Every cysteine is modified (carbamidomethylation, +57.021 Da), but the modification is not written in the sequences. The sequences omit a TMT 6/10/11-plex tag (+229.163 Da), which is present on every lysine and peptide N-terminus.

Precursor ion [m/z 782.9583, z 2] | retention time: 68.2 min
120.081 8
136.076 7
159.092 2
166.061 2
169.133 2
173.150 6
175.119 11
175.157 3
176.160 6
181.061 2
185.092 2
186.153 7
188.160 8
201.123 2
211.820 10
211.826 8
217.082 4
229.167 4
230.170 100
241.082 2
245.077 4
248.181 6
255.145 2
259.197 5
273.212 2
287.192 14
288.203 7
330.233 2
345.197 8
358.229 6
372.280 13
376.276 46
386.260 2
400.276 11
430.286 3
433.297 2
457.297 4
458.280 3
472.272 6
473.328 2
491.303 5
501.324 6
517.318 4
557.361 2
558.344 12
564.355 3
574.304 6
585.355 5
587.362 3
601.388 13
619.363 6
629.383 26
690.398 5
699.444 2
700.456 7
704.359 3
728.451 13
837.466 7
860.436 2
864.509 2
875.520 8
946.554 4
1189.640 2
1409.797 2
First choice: GLTGAVFAQDK
Reliability: secure
Lower-ranked matches: none close
Share of listed intensity explained: 64%
Organism: Mus musculus
Specificity: one end was not made by the enzyme
Residues the ladder does not order: none
Labelled peaks: 230.17 cleaved tag | 376.28 y(1) | 629.38 b(5) | 287.19 b(1) | 372.28 a(2) | 601.39 a(5) | 728.45 b(6) | 558.34 b(4) | 400.28 b(2) | 875.52 b(7) | 120.08 imm. F | 837.47 y(5) | 700.46 a(6) | 619.36 y(3) | 501.32 b(3) | 690.40 y(4) | 259.20 a(1) | 491.30 y(2) | 946.55 b(8) | 1189.64 b(10) | 473.33 a(3)

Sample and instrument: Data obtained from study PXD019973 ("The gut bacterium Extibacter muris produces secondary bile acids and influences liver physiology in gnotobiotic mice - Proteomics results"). Source organism: Mus musculus. The proteins were cleaved with trypsin. MS instrument: Q Exactive HF.